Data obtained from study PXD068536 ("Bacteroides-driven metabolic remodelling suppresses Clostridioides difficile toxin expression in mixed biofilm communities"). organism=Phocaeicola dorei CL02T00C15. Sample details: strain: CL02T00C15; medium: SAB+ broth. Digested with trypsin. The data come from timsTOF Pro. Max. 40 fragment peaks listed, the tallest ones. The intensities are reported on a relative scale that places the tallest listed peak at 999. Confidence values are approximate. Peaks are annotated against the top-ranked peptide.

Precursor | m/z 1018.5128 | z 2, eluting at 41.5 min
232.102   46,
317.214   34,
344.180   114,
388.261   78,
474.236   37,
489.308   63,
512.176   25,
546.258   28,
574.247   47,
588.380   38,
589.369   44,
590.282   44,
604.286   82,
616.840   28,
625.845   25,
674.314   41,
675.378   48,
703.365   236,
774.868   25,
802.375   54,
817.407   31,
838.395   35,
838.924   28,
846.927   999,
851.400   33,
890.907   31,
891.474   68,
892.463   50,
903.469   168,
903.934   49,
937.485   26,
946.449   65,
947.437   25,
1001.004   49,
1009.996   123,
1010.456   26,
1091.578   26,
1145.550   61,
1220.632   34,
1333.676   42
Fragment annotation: 317.214 y3 +AVK; 388.261 y4 +A; 489.308 y5 +T; 588.380 y6 +V; 891.474 y9 +STD; 1333.676 y13; 846.927 y16²⁺ +PYV; 903.469 y17²⁺ +I; 344.180 b3 +TEI; 604.286 b5 +PY; 703.365 b6 +V; 817.407 b7 +N; 946.449 b8 +E; 1145.550 b10 +AQ; 1009.996 p-NH3²⁺; 474.236 int(PYVN); 674.314 int(PYVNEA)
Rank 1: TEIPYVNEAQSTDVTAAVK
Match confidence: 99%
Modified residues: none
Elemental formula: C88H142N22O33
Theoretical neutral mass: 2035.0110 Da
Precursor mass error: +0.0 ppm
Bond coverage: 11 of 18
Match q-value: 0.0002
Precursor neutral mass: 2035.011 Da
Stretches of unproven order: T1-E2, P4-Y5, A9-Q10, S11-D13, A17-K19